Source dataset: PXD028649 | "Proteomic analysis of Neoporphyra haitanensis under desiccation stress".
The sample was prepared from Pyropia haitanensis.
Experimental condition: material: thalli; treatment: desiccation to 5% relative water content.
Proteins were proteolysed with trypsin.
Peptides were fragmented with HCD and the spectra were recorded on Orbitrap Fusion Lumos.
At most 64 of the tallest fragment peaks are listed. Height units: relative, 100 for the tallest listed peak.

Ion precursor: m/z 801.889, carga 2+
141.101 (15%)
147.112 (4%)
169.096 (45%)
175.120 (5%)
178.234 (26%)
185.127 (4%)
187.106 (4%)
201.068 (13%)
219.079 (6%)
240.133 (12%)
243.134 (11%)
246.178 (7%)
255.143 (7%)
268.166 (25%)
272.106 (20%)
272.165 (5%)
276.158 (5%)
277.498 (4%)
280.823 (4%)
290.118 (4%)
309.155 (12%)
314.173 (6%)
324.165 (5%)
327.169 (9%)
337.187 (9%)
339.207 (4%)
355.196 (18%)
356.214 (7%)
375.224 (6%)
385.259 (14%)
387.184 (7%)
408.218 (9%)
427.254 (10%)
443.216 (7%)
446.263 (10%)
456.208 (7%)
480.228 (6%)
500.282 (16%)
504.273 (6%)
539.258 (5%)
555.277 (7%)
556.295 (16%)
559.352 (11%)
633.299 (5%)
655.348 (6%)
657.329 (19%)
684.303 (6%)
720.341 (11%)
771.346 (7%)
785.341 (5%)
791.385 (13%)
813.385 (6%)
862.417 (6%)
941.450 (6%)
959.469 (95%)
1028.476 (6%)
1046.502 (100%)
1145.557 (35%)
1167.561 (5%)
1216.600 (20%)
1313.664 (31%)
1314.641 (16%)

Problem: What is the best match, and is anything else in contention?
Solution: MSAPAVSPAASEVEEK [0.99]

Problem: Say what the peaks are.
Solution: y1 +K = 147.112, y2 +E = 276.158, y4 +VE = 504.273, y5 +E = 633.299, y6 +S = 720.341, y7 +A = 791.385, y8 +A = 862.417, y9 +P = 959.469, y9^2 = 480.228, y10 +S = 1046.502, y11 +V = 1145.557, y12 +A = 1216.600, y13 +P = 1313.664, y13^2 = 657.329, b2 +MS = 219.079, b3 +A = 290.118, y3-H2O = 387.184, y9-H2O = 941.450, y10-H2O = 1028.476, b2-H2O = 201.068, b3-H2O = 272.106, b6-H2O = 539.258, internal AP-CO = 141.101, internal AP = 169.096, internal VS = 187.106, internal APA = 240.133, internal PAV = 268.166, internal SAPA = 327.169, internal PAVS = 355.196, internal PAASE = 456.208, internal PAASEV = 555.277

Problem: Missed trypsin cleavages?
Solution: None present.

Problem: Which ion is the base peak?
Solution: m/z 1046.502 = y10; the last 10 residues (SPAASEVEEK), charge 1+.

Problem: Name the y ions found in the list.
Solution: y1, y2, y4, y5, y6, y7, y8, y9, y10, y11, y12 and y13.